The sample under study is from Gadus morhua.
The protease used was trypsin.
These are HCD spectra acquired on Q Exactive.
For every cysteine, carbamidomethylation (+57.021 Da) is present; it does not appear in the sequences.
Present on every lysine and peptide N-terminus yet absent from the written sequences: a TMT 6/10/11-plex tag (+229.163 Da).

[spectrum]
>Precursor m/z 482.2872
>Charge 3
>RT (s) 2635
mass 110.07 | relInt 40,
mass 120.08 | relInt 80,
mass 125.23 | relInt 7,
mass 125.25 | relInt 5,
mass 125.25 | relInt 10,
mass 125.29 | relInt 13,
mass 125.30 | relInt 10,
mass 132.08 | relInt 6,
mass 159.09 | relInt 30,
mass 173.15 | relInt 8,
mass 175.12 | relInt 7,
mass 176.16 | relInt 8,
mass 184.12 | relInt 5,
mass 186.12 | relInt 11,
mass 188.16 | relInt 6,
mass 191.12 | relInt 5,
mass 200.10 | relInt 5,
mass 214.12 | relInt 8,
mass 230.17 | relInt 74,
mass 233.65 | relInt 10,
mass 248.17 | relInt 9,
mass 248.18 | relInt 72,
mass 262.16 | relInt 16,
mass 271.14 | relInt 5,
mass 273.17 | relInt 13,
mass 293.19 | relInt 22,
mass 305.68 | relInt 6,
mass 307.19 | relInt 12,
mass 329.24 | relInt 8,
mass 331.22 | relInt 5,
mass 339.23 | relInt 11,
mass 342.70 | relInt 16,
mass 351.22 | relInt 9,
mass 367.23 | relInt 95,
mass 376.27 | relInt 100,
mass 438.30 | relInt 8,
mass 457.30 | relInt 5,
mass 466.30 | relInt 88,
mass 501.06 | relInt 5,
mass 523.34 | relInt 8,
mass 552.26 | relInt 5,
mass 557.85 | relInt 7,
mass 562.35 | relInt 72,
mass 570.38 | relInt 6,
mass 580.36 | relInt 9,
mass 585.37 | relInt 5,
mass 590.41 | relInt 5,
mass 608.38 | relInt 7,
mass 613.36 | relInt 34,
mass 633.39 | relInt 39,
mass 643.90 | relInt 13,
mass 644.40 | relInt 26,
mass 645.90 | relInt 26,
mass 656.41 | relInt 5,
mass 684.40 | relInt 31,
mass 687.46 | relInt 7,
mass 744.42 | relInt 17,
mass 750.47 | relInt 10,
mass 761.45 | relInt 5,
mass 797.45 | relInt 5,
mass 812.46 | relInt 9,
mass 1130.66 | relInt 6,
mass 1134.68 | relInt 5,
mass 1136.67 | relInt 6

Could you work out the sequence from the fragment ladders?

The precursor, m/z 482.2872 with charge state 3+, has neutral mass 1443.840 Da.

The y series goes from the C-terminus, and its starting value is water plus a proton (19.018):
y1 376.27: +357.25 = K(+229.16)
y2 562.35: +186.08 = W
y3 633.39: +71.04 = A
y4 761.45: +128.06 = Q
Difference between MH+ and the last y ion: 683.40 = unidentified residues

From the N-terminus, the b series, with one proton (1.007) as its origin:
b1 367.23: +366.22 = H with the terminal +229.16
b2 466.30: +99.07 = V
b3 613.36: +147.06 = F
b4 684.40: +71.04 = A
b5 812.46: +128.06 = Q
What remains between the final b ion and the whole peptide (MH+, less water)? 614.38 = unidentified residues

Spectrum assigned to HVFAQAWK (calc. 1443.839 Da).

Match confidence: 0.99
Assignments: 376.27 [y1]; 367.23 [b1]; 466.30 [b2]; 120.08 [F immonium]; 230.17 [tag ion]; 562.35 [y2]; 110.07 [H immonium]; 633.39 [y3]; 613.36 [b3]; 684.40 [b4]; 159.09 [W immonium]; 744.42 [y4-NH3]; 342.70 [b4(2+)]; 273.17 [y2-NH3(2+)]; 307.19 [b3(2+)]; 339.23 [a1]; 233.65 [b2(2+)]; 812.46 [b5]; 438.30 [a2]; 656.41 [a4]; 200.10 [int AQ]; 585.37 [a3]; 184.12 [b1(2+)]; 271.14 [int AQA]; 761.45 [y4]